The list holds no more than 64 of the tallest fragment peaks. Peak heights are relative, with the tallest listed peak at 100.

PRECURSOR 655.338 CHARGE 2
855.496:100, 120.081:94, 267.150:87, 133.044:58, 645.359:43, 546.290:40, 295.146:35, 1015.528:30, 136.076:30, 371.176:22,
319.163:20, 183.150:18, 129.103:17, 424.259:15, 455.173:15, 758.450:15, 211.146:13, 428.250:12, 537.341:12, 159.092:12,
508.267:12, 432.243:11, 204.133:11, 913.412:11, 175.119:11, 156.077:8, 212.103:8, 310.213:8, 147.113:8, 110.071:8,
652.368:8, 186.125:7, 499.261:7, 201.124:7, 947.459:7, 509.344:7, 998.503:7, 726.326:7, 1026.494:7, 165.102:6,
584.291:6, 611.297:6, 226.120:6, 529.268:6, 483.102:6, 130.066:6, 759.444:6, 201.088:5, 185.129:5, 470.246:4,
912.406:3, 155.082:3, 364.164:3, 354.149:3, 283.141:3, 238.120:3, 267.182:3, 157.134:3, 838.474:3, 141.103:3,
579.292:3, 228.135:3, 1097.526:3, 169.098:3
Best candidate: FFC(+57.02)PIVNLD(+57.02)K (75%)
Labelled peaks: 147.113 = y1 +K, 319.163 = y2 +D(+57.02), 432.243 = y3 +L, 546.290 = y4 +N, 645.359 = y5 +V, 758.450 = y6 +I, 855.496 = y7 +P, 428.250 = y7²⁺, 1015.528 = y8 +C(+57.02), 508.267 = y8²⁺, 295.146 = b2 +FF, 455.173 = b3 +C(+57.02), 129.103 = y1-H2O, 529.268 = y4-NH3, 838.474 = y7-NH3, 998.503 = y8-NH3, 499.261 = y8-H2O²⁺, 267.150 = a2, 183.150 = int PI-CO, 211.146 = int PI, 228.135 = int NL, 310.213 = int PIV, 371.176 = int C(+57.02)PI, 424.259 = int PIVN, 470.246 = int C(+57.02)PIV, 537.341 = int PIVNL, 120.081 = imm(F), 133.044 = imm(C(cam))

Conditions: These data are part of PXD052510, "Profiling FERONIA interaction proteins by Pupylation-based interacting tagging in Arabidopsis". Material from Arabidopsis thaliana was analysed. The study profiles proteins interacting with the receptor kinase FERONIA in Arabidopsis using pupylation-based proximity tagging (PUP-IT) with FLAG-PupE enrichment. Protoplasts transiently expressing FER-PafA (or PafA alone) and seedlings or flowers of an estradiol-inducible PUP-IT FER transgenic line (estradiol versus DMSO) were analysed in triplicate. The sample: strain: Col-0; extract: anti-FLAG immunoprecipitation of pupylated proteins. Proteins were cut into peptides with trypsin. Fragment spectra were generated by HCD and measured on Orbitrap Fusion Lumos.